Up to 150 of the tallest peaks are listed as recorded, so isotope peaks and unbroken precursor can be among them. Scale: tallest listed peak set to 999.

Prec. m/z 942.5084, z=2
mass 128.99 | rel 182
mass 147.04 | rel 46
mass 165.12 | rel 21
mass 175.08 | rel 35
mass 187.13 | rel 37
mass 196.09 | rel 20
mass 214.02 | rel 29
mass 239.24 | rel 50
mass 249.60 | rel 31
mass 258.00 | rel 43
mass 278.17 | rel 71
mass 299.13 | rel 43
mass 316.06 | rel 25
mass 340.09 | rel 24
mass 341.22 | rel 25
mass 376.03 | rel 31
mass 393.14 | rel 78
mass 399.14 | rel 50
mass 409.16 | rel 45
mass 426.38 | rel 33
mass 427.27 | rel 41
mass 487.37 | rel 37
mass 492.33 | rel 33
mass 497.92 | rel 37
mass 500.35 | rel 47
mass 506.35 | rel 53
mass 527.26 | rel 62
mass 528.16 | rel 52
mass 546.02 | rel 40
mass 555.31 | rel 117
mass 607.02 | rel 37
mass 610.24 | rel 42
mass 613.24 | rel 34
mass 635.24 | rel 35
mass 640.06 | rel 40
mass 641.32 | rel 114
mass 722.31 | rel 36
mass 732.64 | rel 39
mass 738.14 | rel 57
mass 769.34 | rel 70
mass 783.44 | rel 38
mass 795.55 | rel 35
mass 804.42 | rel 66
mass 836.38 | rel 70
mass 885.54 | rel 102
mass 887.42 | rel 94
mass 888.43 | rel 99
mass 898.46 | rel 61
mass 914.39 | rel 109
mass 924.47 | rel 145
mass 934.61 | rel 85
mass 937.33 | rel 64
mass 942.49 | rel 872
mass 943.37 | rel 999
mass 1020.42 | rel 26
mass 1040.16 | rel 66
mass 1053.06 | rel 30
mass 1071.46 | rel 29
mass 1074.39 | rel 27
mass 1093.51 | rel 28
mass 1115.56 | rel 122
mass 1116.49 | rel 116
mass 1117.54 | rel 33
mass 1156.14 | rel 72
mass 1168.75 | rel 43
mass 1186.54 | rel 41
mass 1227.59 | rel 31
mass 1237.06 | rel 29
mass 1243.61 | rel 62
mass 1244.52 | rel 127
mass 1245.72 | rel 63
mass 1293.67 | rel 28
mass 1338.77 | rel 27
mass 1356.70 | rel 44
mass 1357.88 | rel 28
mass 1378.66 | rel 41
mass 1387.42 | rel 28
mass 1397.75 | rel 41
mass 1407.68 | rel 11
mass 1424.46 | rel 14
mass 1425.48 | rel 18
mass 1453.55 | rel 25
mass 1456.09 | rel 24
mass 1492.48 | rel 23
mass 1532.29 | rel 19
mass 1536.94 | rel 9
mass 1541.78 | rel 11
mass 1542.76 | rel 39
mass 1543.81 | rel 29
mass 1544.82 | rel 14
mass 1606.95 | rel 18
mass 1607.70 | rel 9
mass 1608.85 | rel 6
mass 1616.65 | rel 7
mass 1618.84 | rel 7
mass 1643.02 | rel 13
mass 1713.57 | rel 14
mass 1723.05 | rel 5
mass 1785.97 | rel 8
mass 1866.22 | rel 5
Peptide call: DVKGQIGAPMPGKVIDMK
Confidence in the match: 99%
Mods: none; Monoisotopic mass: 1883.0009 Da; Matched intensity: 19%; Taxon: Xenopus laevis; Neutral mass: 1883.002 Da; Residues the ladder does not order: D1-K3, G4-Q5, P9-M10, P11-V14
Peak labels: y1-H2O 128.99 | y1 147.04 | a2 187.13 | y2 278.17 | y3-NH3 376.03 | y3 393.14 | y4 506.35 | b6 641.32 | b8 769.34 | y8 887.42 | y10 1115.56 | y11 1186.54 | y12 1243.61 | y13-H2O 1338.77 | y13 1356.70 | y13 iso1 1357.88 | b14 1378.66 | y15 1541.78 | b16 1606.95

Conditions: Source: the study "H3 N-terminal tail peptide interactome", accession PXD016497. Sample organism: Xenopus laevis. Conditions of this sample: material: egg extract; extract: biotinylated H3.3 N-terminal tail peptide pull-down, streptavidin beads. The peptides result from digestion with trypsin. Peptides were fragmented with HCD and the spectra were recorded on Orbitrap Fusion. Fragments were measured at unit resolution, so match them within 0.5 m/z.